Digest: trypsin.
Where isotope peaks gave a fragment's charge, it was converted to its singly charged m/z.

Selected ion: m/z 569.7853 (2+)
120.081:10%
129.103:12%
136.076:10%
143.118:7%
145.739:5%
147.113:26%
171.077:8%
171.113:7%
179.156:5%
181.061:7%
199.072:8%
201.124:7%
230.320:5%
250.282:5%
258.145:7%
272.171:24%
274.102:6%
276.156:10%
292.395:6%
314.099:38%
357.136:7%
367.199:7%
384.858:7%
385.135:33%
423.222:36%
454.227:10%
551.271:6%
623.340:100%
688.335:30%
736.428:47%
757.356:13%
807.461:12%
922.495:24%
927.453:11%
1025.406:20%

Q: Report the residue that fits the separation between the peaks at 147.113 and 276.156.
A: The gap comes to 129.043. The residue that fits is glutamate (E), residue mass 129.043.

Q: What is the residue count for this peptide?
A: Peptide length = 10 residues.

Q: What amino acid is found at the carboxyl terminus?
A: Lysine, written K.

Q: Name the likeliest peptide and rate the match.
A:
#1 ESDAISIFEK [0.99]

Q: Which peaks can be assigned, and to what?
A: 623.340 = y5, 736.428 = y6, 314.099 = b3-H2O, 423.222 = y3, 385.135 = b4-H2O, 147.113 = y1, 922.495 = y8, 807.461 = y7, 129.103 = y1-H2O, 120.081 = immonium F, 276.156 = y2, 199.072 = b2-H2O, 201.124 = IS internal, 258.145 = y2-H2O, 274.102 = SDA internal

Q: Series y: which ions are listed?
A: y1, y2, y3, y5, y6, y7 and y8.